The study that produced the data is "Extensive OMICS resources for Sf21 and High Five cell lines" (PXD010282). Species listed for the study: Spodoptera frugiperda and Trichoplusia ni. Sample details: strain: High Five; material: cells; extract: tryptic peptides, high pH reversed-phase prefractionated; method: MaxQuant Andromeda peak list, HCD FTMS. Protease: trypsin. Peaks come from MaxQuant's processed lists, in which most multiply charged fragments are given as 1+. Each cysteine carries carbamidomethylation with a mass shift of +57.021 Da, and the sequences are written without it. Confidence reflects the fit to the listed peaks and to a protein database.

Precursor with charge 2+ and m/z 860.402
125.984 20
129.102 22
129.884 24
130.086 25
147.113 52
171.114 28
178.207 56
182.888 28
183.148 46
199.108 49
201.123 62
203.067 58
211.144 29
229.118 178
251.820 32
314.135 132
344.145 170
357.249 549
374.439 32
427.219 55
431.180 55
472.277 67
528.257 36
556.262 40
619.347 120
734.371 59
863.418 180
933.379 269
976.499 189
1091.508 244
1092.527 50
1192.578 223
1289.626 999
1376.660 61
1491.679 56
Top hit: LDDSPTDLEDFDPLK
Probability correct: 99%
Intensity explained: 82%; Backbone bonds with an ion: 11 of 14; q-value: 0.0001; Protein match: DENN domain-containing protein 1A-like isoform X1 (LOC113501072, A0A7E5WB27); Protein positions: 691-705; Protein's organism: Trichoplusia ni; Precursor neutral mass: 1718.789 Da; Order taken from the database: L1-D2, T6-D7, P13-L14
Marked peaks: {"129.102": "y1-H2O+", "130.086": "y1-NH3+", "147.113": "y1+", "171.114": "int PT-CO", "183.148": "int PL-CO", "199.108": "int PT", "201.123": "a2+", "203.067": "int DS", "211.144": "int PL", "229.118": "b2+", "314.135": "int PTD", "344.145": "b3+", "357.249": "y3+", "427.219": "int PTDL", "431.180": "b4+", "472.277": "y4+", "556.262": "int PTDLE", "619.347": "y5+", "734.371": "y6+", "863.418": "y7+", "976.499": "y8+", "1192.578": "y10+", "1289.626": "y11+", "1376.660": "y12+", "1491.679": "y13+"}